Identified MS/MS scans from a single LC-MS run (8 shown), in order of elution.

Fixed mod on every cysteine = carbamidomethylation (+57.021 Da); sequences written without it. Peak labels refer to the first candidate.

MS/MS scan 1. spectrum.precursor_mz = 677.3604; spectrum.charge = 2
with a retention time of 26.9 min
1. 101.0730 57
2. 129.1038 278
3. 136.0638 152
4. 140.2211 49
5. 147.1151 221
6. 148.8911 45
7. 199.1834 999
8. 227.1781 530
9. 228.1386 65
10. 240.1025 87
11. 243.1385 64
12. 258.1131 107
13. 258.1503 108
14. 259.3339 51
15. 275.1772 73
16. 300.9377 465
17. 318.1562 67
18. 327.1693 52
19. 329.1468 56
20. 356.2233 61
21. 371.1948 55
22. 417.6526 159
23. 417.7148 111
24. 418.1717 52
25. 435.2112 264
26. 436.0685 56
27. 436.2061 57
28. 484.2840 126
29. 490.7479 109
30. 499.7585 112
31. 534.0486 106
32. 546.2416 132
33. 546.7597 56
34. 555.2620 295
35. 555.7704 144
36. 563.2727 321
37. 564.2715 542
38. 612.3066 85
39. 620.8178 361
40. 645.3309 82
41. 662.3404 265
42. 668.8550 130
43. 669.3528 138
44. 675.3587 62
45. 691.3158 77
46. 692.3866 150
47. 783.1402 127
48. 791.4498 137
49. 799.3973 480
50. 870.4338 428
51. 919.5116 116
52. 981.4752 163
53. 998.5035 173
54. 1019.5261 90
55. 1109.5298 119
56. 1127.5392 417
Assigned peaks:
- Imm-Q, 101.0730
- y1-H2O, 129.1038
- y1, 147.1151
- a2, 199.1834
- b2, 227.1781
- int VQ, 228.1386
- int EQ-H2O, 240.1025
- int IE, 243.1385
- int EQ, 258.1131
- y2-NH3, 258.1503
- y2, 275.1772
- b3, 356.2233
- int IEQ, 371.1948
- y3, 435.2112
- b4, 484.2840
- y8^2, 499.7585
- y4-NH3, 546.2416
- y9-H2O^2, 555.2620
- y4, 563.2727
- y9^2, 564.2715
- y10-NH3^2, 612.3066
- y10^2, 620.8178
- y5, 662.3404
- p-NH3^2, 668.8550
- p-NH3^2 iso1, 669.3528
- b6-NH3, 675.3587
- b6, 692.3866
- b7, 791.4498
- y6, 799.3973
- y7, 870.4338
- b8, 919.5116
- y8-NH3, 981.4752
- y8, 998.5035
- y9-H2O, 1109.5298
- y9, 1127.5392
Putative peptide: LIEQAHVQCQK (0.99)
Cleavages seen: 10 of 10
Measured neutral mass: 1352.706 Da

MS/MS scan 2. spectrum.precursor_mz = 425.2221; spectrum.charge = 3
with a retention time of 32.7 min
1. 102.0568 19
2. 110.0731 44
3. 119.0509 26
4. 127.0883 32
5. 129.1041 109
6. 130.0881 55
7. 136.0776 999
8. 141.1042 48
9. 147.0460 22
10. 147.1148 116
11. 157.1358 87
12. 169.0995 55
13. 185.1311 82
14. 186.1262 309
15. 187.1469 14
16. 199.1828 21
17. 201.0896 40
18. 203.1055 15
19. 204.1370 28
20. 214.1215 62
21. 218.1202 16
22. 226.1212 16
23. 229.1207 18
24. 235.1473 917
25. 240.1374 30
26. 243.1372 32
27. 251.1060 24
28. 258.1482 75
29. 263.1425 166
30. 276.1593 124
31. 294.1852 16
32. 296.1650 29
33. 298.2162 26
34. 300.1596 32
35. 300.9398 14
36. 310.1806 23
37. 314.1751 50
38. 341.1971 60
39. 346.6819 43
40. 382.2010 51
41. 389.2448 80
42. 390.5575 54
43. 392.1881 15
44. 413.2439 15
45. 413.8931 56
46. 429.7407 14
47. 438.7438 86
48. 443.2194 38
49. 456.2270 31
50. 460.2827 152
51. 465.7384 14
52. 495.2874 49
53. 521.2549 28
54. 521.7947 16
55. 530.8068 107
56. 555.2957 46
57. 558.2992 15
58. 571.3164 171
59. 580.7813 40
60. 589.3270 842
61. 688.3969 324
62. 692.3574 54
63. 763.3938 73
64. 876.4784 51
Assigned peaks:
- Imm-E, 102.0568
- y1-H2O, 129.1041
- y1-NH3, 130.0881
- Imm-Y, 136.0776
- y1, 147.1148
- a2, 187.1469
- y2, 310.1806
- y7^2, 465.7384
- y8-H2O^2, 521.2549
- y4, 558.2992
- y9^2, 580.7813
Putative peptide: LTEDKETFYK (0.85); IDQREDQLEK (0.10)
The fragments do not clearly separate these candidates.
Cleavages seen: 5 of 9
Measured neutral mass: 1272.644 Da
Probable co-eluting peptide: NVAIIAHVDHGK, 3+, precursor 425.24. Ions: y2 204.1370, b2 214.1215, y3 341.1971, y4 456.2270, y5 555.2957, y6 692.3574, y7 763.3938, y8 876.4784

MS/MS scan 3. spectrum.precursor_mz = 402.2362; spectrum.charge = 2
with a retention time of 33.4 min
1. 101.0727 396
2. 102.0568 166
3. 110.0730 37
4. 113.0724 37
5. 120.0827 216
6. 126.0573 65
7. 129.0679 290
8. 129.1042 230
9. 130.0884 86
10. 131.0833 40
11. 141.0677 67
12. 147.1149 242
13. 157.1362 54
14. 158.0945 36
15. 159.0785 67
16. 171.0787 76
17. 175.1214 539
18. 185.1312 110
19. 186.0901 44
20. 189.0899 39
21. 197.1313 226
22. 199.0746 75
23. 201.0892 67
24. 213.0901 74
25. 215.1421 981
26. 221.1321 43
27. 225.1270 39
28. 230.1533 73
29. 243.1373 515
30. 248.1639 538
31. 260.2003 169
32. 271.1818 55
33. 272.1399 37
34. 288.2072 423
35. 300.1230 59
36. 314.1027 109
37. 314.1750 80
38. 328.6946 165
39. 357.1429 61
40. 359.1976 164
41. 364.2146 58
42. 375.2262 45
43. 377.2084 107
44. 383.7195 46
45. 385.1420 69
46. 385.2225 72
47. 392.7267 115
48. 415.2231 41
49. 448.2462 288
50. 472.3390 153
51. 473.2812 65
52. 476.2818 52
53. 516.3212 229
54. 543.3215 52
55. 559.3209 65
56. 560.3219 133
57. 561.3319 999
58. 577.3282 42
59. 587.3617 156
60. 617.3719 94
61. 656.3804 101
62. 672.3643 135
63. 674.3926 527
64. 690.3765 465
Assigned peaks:
- Imm-E, 102.0568
- y1-H2O, 129.1042
- y1-NH3, 130.0884
- y1, 147.1149
- int LA-CO, 157.1362
- int LA, 185.1312
- int AE, 201.0892
- a2, 215.1421
- b2-H2O, 225.1270
- y2-H2O, 230.1533
- b2, 243.1373
- y2, 248.1639
- int ELA, 314.1750
- y3-H2O, 359.1976
- y3, 377.2084
- int LAET, 415.2231
- y4, 448.2462
- y5-H2O, 543.3215
- y5, 561.3319
- y6-H2O, 672.3643
- y6, 690.3765
Putative peptide: LELAETK (0.99)
Cleavages seen: 6 of 6
Measured neutral mass: 802.458 Da

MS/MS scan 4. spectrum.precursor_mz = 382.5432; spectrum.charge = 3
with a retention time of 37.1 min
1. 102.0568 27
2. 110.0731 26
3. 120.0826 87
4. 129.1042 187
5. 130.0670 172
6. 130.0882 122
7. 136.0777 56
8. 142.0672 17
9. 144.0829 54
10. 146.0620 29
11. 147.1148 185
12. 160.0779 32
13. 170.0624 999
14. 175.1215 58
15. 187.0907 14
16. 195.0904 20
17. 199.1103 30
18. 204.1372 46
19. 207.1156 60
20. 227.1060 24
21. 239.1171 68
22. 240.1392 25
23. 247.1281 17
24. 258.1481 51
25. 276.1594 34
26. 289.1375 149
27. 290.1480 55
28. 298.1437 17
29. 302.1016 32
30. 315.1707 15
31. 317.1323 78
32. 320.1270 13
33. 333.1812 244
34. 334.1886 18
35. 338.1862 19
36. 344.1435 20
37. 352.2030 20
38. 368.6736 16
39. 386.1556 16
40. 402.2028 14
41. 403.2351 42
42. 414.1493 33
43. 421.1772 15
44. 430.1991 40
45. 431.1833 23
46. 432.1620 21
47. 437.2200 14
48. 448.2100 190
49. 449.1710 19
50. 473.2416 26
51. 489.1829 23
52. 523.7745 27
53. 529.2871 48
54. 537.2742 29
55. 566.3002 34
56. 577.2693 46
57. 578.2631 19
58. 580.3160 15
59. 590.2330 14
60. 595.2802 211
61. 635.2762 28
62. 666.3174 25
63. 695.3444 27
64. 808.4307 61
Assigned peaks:
- Imm-E, 102.0568
- Imm-H, 110.0731
- Imm-Y, 136.0777
- y1, 175.1215
- y2, 290.1480
- b3, 338.1862
- y3, 403.2351
- y8^2, 523.7745
- y4, 566.3002
- b5, 580.3160
- y5, 695.3444
- y6, 808.4307
Putative peptide: VTHLEYLDR (0.90)
Cleavages seen: 7 of 8
Measured neutral mass: 1144.608 Da

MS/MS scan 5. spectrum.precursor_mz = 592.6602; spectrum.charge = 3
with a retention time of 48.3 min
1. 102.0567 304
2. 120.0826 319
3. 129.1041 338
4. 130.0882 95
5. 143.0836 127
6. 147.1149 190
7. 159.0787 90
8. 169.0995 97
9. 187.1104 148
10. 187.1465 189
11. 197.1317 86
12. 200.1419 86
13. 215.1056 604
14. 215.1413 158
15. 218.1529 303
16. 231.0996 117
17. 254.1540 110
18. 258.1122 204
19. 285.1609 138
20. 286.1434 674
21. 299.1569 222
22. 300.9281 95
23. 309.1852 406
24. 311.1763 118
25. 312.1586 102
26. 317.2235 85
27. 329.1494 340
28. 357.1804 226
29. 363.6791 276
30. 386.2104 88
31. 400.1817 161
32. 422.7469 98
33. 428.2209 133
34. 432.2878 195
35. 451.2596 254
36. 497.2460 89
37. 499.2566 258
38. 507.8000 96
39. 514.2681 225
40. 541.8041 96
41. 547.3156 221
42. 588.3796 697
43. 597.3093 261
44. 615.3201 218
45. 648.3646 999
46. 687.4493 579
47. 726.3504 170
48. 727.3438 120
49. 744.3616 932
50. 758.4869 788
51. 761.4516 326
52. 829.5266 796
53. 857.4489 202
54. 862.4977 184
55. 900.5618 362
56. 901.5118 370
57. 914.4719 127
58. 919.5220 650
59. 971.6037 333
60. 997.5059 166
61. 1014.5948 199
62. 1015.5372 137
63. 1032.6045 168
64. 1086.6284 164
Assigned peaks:
- Imm-E, 102.0567
- y1-H2O, 129.1041
- y1-NH3, 130.0882
- int AA, 143.0836
- y1, 147.1149
- int GT, 159.0787
- int TI-CO, 187.1465
- int TI-H2O, 197.1317
- y2-H2O, 200.1419
- int TI, 215.1413
- y2, 218.1529
- int TE, 231.0996
- int DAA, 258.1122
- b6-H2O^2, 299.1569
- b7-H2O^2, 363.6791
- b4, 386.2104
- y8-H2O^2, 422.7469
- y4, 432.2878
- y9-H2O^2, 451.2596
- b5-NH3, 497.2460
- b10-H2O^2, 499.2566
- y10-H2O^2, 507.8000
- b5, 514.2681
- y5, 547.3156
- b6-H2O, 597.3093
- b6, 615.3201
- y6, 648.3646
- b7-H2O, 726.3504
- b7, 744.3616
- y7, 761.4516
- b8, 857.4489
- y8, 862.4977
- y9-H2O, 901.5118
- b9, 914.4719
- y9, 919.5220
- b10-H2O, 997.5059
- y10-H2O, 1014.5948
- y10, 1032.6045
Putative peptide: KDAAQTEIGTITDTIAK (0.99)
Cleavages seen: 12 of 16
Measured neutral mass: 1774.959 Da
Probable co-eluting peptide: VDAAAAVGTLVAK, 2+, precursor 593.35. Ions: b2 215.1056, b3 286.1434, y3 317.2235, b4 357.1804, b5 428.2209, y6 588.3796, y7 687.4493, y8 758.4869, y9 829.5266, y10 900.5618, y11 971.6037, y12 1086.6284

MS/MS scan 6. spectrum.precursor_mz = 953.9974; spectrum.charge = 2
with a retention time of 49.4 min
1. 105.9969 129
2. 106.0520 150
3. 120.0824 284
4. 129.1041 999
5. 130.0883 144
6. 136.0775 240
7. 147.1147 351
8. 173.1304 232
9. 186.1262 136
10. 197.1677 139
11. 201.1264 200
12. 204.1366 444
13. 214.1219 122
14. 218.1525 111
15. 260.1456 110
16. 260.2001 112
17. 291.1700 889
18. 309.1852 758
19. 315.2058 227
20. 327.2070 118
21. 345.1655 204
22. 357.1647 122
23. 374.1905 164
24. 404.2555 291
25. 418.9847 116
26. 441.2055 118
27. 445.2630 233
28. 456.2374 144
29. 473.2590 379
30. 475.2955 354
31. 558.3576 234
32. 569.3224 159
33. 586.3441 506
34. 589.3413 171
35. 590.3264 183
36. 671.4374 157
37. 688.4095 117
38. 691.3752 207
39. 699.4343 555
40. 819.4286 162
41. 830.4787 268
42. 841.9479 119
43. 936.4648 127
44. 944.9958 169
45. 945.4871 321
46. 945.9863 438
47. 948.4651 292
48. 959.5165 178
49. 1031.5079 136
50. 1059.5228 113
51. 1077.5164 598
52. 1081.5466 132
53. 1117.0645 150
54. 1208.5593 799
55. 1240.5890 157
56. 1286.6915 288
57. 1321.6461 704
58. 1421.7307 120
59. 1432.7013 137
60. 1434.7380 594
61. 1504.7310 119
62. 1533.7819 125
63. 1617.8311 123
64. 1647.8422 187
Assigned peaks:
- y1-H2O, 129.1041
- y1-NH3, 130.0883
- y1, 147.1147
- int LS-CO, 173.1304
- y2-H2O, 186.1262
- int LS, 201.1264
- y2, 204.1366
- int NV, 214.1219
- b2, 260.1456
- y3, 291.1700
- int NVL, 327.2070
- int MNV, 345.1655
- b3-NH3, 357.1647
- b3, 374.1905
- y4, 404.2555
- a4, 445.2630
- b4-NH3, 456.2374
- b4, 473.2590
- y5, 475.2955
- b5-NH3, 569.3224
- b5, 586.3441
- y6, 590.3264
- a6, 671.4374
- y7, 691.3752
- b6, 699.4343
- y8, 819.4286
- b7, 830.4787
- p-H2O^2, 944.9958
- p-NH3^2, 945.4871
- p-NH3^2 iso1, 945.9863
- y9, 948.4651
- b8, 959.5165
- y10, 1077.5164
- y11, 1208.5593
- y12, 1321.6461
- b12, 1432.7013
- y13, 1434.7380
- y15, 1647.8422
Putative peptide: KMNVLLMEEQTDALSGK (0.99)
Cleavages seen: 15 of 16
Measured neutral mass: 1905.980 Da

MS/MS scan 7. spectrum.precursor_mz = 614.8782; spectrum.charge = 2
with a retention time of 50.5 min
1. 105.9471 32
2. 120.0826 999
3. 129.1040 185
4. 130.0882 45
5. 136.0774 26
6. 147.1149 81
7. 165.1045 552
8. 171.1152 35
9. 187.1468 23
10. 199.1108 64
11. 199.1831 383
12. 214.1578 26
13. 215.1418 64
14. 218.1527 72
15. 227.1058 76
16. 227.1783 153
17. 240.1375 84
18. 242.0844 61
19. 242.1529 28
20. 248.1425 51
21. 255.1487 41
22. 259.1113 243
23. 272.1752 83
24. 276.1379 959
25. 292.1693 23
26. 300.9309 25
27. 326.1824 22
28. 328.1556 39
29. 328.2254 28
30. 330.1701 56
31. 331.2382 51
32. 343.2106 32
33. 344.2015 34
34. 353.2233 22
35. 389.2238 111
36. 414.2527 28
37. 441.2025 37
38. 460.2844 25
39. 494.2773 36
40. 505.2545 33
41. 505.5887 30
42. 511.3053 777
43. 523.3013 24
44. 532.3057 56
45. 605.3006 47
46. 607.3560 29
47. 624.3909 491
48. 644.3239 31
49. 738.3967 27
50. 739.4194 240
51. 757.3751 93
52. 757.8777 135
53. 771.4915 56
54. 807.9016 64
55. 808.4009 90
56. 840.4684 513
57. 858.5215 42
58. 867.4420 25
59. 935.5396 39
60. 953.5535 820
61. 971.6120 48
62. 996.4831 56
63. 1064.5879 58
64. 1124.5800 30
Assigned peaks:
- y1-H2O, 129.1040
- y1-NH3, 130.0882
- y1, 147.1149
- b2-H2O, 240.1375
- b3-H2O, 353.2233
- y7, 771.4915
- y8, 858.5215
- y9, 971.6120
Putative peptide: EKLSPVLAMIK (0.90)
Cleavages seen: 4 of 10
Measured neutral mass: 1227.742 Da

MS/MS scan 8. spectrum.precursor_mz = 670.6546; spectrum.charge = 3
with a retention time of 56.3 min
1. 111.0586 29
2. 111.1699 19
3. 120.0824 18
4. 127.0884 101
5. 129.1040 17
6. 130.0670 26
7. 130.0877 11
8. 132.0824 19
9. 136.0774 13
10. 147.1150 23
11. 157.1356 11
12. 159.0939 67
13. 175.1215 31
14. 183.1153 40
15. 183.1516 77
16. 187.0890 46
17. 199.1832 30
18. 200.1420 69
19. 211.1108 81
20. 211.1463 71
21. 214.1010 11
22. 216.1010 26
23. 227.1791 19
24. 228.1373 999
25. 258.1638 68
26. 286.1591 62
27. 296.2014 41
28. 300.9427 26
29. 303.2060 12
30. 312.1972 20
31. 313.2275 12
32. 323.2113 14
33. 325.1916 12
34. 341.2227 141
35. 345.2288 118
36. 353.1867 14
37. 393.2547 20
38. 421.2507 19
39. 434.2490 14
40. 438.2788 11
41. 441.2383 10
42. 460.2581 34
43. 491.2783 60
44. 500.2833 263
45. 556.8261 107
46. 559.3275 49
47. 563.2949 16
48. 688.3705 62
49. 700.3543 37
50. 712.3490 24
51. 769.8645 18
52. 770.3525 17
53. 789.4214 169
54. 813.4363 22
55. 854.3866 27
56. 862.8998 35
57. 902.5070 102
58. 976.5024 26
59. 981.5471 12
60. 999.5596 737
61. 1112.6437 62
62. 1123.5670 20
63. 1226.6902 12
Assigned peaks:
- Imm-F, 120.0824
- y1-H2O, 129.1040
- y1-NH3, 130.0877
- Imm-Y, 136.0774
- y1, 147.1150
- Imm-W, 159.0939
- a2, 258.1638
- b2, 286.1591
- y3, 303.2060
- y4, 434.2490
- y5, 563.2949
- y6, 700.3543
- y12^2, 712.3490
- y13^2, 769.8645
- y7, 813.4363
- y14-NH3^2, 854.3866
- y14^2, 862.8998
- y8, 976.5024
- y9, 1123.5670
Putative peptide: VWWDGNEFYIHEMGVK (0.90)
Cleavages seen: 11 of 15
Measured neutral mass: 2008.942 Da
Probable co-eluting peptide: LNLPLTEVDGLR, 2+, precursor 670.39. Ions: y1 175.1215, b2 228.1373, b3 341.2227, y3 345.2288, b4 438.2788, y4 460.2581, y5 559.3275, y6 688.3705, y7 789.4214, y8 902.5070, y9 999.5596, y10 1112.6437, y11 1226.6902

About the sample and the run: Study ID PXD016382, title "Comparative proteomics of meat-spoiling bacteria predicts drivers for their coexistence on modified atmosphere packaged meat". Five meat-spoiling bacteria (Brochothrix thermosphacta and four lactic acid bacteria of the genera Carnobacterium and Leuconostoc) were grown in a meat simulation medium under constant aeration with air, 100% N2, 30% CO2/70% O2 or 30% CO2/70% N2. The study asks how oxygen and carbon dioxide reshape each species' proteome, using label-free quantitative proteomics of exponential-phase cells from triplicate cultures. Conditions of this sample: material: bacterial cells; medium: meat simulation medium; time: exponential growth phase. The peptides result from digestion with trypsin. These are HCD spectra acquired on Q Exactive HF-X.